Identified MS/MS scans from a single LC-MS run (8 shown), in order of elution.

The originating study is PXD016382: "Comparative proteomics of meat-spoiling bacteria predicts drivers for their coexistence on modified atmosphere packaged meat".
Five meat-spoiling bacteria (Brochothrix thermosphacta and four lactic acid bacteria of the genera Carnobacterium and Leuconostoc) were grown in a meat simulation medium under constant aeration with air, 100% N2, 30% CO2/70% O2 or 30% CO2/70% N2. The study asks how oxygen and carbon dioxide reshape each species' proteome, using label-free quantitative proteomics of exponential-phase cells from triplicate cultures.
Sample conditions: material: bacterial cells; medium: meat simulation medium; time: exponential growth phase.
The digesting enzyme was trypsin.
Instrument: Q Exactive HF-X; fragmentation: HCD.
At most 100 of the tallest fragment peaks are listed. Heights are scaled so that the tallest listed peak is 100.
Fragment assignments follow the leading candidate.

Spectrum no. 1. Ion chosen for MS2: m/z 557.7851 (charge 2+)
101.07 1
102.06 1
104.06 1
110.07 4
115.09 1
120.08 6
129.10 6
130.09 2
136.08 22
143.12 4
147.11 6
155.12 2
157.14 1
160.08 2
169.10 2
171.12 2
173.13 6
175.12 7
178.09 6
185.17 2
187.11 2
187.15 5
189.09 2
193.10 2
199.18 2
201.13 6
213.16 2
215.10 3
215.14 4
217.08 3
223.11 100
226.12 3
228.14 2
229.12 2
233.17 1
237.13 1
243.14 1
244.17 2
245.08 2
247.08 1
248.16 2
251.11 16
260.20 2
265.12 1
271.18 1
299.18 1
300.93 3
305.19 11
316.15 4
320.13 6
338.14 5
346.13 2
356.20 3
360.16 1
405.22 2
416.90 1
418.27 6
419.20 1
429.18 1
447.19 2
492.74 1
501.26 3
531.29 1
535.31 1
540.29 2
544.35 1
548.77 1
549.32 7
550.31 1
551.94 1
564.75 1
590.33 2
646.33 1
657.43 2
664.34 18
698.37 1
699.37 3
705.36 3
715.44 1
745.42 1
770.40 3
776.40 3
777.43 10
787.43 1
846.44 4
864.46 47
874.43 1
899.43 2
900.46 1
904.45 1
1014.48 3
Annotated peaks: 147.11 -> y1, 248.16 -> y2, 305.19 -> y3, 418.27 -> y4, 549.32 -> y5, 664.34 -> y6, 777.43 -> y7, 864.46 -> y8, 251.11 -> b2, 338.14 -> b3, 129.10 -> y1-H2O, 130.09 -> y1-NH3, 646.33 -> y6-H2O, 846.44 -> y8-H2O, 320.13 -> b3-H2O, 223.11 -> a2, 548.77 -> parent-H2O²⁺, 143.12 -> int(LG-CO), 171.12 -> int(LG), 173.13 -> int(SI-CO), 201.13 -> int(SI), 229.12 -> int(ID), 247.08 -> int(DM), 316.15 -> int(SID), 360.16 -> int(IDM), 447.19 -> int(SIDM), 104.06 -> M immonium, 136.08 -> Y immonium
Proposed sequence: SYSIDMLGTK
Posterior probability: 99%
Chemical formula: C48H79N11O17S; Calculated monoisotopic mass: 1113.5376 Da

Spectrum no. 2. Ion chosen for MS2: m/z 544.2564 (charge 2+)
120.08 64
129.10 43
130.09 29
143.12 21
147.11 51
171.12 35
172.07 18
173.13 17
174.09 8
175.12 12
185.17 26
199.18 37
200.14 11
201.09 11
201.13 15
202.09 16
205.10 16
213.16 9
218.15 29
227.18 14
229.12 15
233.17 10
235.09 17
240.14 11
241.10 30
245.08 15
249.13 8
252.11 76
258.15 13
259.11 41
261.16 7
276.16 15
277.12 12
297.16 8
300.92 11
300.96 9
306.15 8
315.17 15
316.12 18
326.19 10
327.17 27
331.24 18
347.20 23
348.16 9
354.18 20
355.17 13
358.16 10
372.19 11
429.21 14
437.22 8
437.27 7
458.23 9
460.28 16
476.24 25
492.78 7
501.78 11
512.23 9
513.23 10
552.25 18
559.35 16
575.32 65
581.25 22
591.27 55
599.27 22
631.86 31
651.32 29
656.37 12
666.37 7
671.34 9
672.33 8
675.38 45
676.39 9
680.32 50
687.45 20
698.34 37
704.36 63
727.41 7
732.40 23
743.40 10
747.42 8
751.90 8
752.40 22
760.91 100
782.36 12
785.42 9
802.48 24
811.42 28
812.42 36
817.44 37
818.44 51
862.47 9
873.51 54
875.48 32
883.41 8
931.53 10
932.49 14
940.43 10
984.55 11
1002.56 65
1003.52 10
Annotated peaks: 175.12 -> y1, 437.22 -> y3, 552.25 -> y4, 651.32 -> y5, 782.36 -> y6, 883.41 -> y7, 940.43 -> y8, 205.10 -> b2, 306.15 -> b3, 120.08 -> F immonium
Proposed sequence: FGTMVDFDR
Posterior probability: 90%
Chemical formula: C48H70N12O15S; Calculated monoisotopic mass: 1086.4804 Da

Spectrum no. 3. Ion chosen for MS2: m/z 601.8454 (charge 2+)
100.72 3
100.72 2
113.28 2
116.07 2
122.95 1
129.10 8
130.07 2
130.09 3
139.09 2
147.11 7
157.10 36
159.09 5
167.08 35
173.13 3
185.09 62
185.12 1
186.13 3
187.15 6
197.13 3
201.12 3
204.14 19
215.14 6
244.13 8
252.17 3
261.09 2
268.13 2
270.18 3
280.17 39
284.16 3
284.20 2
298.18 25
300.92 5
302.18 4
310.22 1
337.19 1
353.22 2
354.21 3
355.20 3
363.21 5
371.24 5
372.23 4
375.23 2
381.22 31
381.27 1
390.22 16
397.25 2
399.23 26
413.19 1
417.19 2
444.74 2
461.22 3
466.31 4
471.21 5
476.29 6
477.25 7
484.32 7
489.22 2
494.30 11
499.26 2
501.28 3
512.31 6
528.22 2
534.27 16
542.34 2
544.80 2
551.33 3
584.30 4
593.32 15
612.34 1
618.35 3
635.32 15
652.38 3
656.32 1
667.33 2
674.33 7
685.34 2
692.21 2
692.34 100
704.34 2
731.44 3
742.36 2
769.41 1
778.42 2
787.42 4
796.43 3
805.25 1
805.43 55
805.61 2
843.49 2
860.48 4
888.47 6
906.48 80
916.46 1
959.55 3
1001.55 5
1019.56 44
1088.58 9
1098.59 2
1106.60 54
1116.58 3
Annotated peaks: 147.11 -> y1, 375.23 -> y3, 618.35 -> y6, 731.44 -> y7, 860.48 -> y8, 959.55 -> y9, 244.13 -> b3, 129.10 -> y1-H2O, 130.09 -> y1-NH3, 593.32 -> parent-NH3²⁺
Proposed sequence: SGVVELSGVIDK
Posterior probability: 90%
Chemical formula: C52H91N13O19; Calculated monoisotopic mass: 1201.6554 Da

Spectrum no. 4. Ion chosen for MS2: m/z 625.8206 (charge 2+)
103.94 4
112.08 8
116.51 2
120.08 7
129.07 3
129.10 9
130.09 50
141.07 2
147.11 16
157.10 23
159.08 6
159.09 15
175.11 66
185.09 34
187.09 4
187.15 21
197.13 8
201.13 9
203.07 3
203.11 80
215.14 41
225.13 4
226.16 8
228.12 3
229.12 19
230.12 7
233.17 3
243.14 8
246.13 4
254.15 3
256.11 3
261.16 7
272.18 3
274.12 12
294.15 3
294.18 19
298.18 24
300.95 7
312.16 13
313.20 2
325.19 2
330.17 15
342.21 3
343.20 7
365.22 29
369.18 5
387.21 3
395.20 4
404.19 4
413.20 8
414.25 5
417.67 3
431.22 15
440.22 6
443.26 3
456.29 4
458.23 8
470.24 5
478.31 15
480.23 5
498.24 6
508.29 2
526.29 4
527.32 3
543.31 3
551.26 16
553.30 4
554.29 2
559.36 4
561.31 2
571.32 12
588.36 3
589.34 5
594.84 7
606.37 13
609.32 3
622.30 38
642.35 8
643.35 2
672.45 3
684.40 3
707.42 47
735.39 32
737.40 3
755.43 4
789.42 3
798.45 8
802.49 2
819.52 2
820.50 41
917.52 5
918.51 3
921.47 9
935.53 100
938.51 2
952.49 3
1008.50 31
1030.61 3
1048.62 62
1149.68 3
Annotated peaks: 404.19 -> y3, 551.26 -> y4, 622.30 -> y5, 735.39 -> y6, 921.47 -> y7, 1008.50 -> y8, 243.14 -> b2, 330.17 -> b3, 225.13 -> b2-H2O, 312.16 -> b3-H2O, 498.24 -> b4-H2O, 215.14 -> a2, 120.08 -> F immonium, 159.09 -> W immonium
Proposed sequence: EISWLAFNDR
Posterior probability: 99%
Chemical formula: C57H83N15O17; Calculated monoisotopic mass: 1249.6091 Da

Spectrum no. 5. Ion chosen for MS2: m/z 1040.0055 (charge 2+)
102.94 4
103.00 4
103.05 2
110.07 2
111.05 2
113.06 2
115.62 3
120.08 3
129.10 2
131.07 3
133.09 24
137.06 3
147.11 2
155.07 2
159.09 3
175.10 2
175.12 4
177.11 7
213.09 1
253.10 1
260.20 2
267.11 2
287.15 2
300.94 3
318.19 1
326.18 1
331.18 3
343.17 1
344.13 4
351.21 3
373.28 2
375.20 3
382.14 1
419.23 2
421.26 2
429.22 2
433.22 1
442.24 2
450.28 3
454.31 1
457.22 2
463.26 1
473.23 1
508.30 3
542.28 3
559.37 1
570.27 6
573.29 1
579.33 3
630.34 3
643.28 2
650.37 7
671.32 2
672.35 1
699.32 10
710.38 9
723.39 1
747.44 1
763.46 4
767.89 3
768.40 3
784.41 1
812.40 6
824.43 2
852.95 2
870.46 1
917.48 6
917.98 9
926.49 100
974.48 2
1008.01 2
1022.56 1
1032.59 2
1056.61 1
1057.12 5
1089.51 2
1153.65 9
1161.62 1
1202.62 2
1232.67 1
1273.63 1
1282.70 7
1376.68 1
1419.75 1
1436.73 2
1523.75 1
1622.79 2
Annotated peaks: 147.11 -> y1, 260.20 -> y2, 373.28 -> y3, 559.37 -> y4, 1032.59 -> y9, 1161.62 -> y10, 1232.67 -> y11, 1436.73 -> y13, 1622.79 -> y15, 974.48 -> y18²⁺, 344.13 -> b3, 457.22 -> b4, 643.28 -> b6, 129.10 -> y1-H2O, 429.22 -> a4, 1008.01 -> parent-CH4SO²⁺, 159.09 -> W immonium
Proposed sequence: MPDIGEGM[Oxidation]AEGDITSWLIK
Posterior probability: 90%
Chemical formula: C90H143N21O31S2; Calculated monoisotopic mass: 2077.9700 Da

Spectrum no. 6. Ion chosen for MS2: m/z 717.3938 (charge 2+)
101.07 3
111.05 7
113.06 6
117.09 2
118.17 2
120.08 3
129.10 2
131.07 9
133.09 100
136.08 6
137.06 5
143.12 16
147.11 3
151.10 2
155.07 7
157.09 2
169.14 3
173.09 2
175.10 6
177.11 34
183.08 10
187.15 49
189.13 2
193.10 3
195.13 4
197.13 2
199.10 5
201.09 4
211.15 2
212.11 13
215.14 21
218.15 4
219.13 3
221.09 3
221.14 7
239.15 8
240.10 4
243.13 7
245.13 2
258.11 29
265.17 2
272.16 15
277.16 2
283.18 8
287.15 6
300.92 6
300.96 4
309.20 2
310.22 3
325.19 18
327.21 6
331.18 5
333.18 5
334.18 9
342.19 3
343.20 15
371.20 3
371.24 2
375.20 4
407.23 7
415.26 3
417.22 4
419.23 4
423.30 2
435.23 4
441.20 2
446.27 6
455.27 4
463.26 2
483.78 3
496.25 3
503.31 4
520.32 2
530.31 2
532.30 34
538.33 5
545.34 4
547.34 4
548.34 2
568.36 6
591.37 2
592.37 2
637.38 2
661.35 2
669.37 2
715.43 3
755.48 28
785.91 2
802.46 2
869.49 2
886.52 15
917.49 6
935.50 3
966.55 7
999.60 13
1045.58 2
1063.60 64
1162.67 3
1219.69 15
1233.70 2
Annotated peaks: 147.11 -> y1, 496.25 -> y4, 869.49 -> y7, 966.55 -> y8, 483.78 -> y8²⁺, 1063.60 -> y9, 532.30 -> y9²⁺, 1233.70 -> y11, 201.09 -> b2, 258.11 -> b3, 371.20 -> b4, 129.10 -> y1-H2O, 1045.58 -> y9-H2O, 183.08 -> b2-H2O, 240.10 -> b3-H2O, 173.09 -> a2, 343.20 -> a4, 342.19 -> int(PPF), 455.27 -> int(IPPF), 568.36 -> int(PPFLI), 715.43 -> int(PPFLIF), 120.08 -> F immonium
Proposed sequence: EAGIPPFLIFSDK
Posterior probability: 99%
Chemical formula: C69H104N14O19; Calculated monoisotopic mass: 1432.7602 Da
Probably co-isolated: TLGYLMPLVLDAK (2+, m/z 717.42): 215.14 -> b2, 218.15 -> y2, 272.16 -> b3, 333.18 -> y3, 435.23 -> b4, 446.27 -> y4, 545.34 -> y5, 755.48 -> y7, 886.52 -> y8, 999.60 -> y9, 1162.67 -> y10, 1219.69 -> y11

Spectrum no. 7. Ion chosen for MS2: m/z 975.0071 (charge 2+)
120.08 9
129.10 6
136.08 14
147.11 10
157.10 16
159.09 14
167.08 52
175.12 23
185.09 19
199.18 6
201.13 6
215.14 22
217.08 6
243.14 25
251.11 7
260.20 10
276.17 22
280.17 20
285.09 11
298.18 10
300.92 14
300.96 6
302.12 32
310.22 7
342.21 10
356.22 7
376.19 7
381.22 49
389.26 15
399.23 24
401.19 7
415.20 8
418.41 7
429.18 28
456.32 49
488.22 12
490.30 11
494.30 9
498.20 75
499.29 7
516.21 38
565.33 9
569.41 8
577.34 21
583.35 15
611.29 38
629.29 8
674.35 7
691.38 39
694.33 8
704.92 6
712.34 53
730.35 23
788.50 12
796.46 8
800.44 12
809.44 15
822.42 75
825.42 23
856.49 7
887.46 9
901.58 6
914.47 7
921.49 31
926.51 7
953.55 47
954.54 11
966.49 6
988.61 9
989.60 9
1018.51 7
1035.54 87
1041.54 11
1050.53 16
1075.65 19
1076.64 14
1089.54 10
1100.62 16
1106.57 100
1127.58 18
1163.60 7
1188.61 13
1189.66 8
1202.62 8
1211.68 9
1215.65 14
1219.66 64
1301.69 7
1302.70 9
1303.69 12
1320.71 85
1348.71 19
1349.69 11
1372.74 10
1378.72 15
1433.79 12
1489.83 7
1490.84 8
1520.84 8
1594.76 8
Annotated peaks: 175.12 -> y1, 276.17 -> y2, 389.26 -> y3, 490.30 -> y4, 577.34 -> y5, 691.38 -> y6, 822.42 -> y7, 921.49 -> y8, 1035.54 -> y9, 1106.57 -> y10, 1219.66 -> y11, 1320.71 -> y12, 1433.79 -> y13, 1520.84 -> y14, 809.44 -> y15²⁺, 429.18 -> b4, 516.21 -> b5, 629.29 -> b6, 730.35 -> b7, 914.47 -> b9, 1127.58 -> b11, 674.35 -> y6-NH3, 1018.51 -> y9-NH3, 1089.54 -> y10-NH3, 1202.62 -> y11-NH3, 1302.70 -> y12-H2O, 1303.69 -> y12-NH3, 800.44 -> y15-H2O²⁺, 498.20 -> b5-H2O, 611.29 -> b6-H2O, 712.34 -> b7-H2O, 825.42 -> b8-H2O, 401.19 -> a4, 488.22 -> a5, 966.49 -> parent-NH3²⁺, 157.10 -> int(PS-CO), 167.08 -> int(PS-H2O), 185.09 -> int(PS), 201.13 -> int(SL), 215.14 -> int(LT), 280.17 -> int(PSL-H2O), 298.18 -> int(PSL), 399.23 -> int(PSLT), 583.35 -> int(PSLTLA), 136.08 -> Y immonium
Proposed sequence: [Gln->pyro-Glu]-QGYPSLTLANVMNSTLTR
Posterior probability: 99%
Chemical formula: C84H137N23O28S; Calculated monoisotopic mass: 1947.9724 Da
Probably co-isolated: ELLSEYDFPGDDIPVLK (2+, m/z 975.51): 147.11 -> y1, 243.14 -> b2, 260.20 -> y2, 356.22 -> b3, 456.32 -> y4, 569.41 -> y5, 856.49 -> y8, 953.55 -> y9, 1100.62 -> y10, 1215.65 -> y11

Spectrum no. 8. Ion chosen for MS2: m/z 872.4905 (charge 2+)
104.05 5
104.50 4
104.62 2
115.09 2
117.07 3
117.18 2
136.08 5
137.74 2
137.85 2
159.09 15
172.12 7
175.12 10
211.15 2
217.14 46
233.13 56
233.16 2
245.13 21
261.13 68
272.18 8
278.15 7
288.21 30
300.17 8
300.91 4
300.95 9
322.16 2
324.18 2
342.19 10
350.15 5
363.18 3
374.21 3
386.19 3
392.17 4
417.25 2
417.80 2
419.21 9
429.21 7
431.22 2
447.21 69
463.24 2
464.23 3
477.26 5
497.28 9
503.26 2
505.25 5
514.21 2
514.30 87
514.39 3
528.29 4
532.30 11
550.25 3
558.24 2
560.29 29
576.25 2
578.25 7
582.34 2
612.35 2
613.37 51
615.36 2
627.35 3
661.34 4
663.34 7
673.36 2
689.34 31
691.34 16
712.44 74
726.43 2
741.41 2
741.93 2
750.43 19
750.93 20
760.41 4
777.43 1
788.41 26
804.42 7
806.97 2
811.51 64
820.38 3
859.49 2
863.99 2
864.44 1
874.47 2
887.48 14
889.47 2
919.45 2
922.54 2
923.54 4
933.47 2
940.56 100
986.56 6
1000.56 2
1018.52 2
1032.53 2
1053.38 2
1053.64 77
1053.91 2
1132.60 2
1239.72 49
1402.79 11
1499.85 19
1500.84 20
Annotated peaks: 175.12 -> y1, 288.21 -> y2, 417.25 -> y3, 514.30 -> y4, 613.37 -> y5, 712.44 -> y6, 811.51 -> y7, 940.56 -> y8, 1053.64 -> y9, 1239.72 -> y10, 1402.79 -> y11, 1499.85 -> y12, 750.43 -> y12²⁺, 806.97 -> y13²⁺, 245.13 -> b2, 342.19 -> b3, 505.25 -> b4, 691.34 -> b5, 804.42 -> b6, 933.47 -> b7, 1032.53 -> b8, 497.28 -> y4-NH3, 922.54 -> y8-H2O, 741.41 -> y12-H2O²⁺, 324.18 -> b3-H2O, 217.14 -> a2, 477.26 -> a4, 663.34 -> a5, 211.15 -> int(LP), 233.13 -> int(PY-CO), 261.13 -> int(PY), 272.18 -> int(WL-CO), 300.17 -> int(WL), 322.16 -> int(YW-CO), 350.15 -> int(YW), 374.21 -> int(LPY), 429.21 -> int(WLE), 447.21 -> int(PYW), 463.24 -> int(YWL), 528.29 -> int(WLEV), 560.29 -> int(LPYW), 689.34 -> int(PYWLE), 788.41 -> int(PYWLEV), 104.05 -> M immonium, 136.08 -> Y immonium, 159.09 -> W immonium, 750.93 -> y12²⁺ 13C
Proposed sequence: MLPYWLEVVVPELR
Posterior probability: 99%
Chemical formula: C84H130N18O20S; Calculated monoisotopic mass: 1742.9429 Da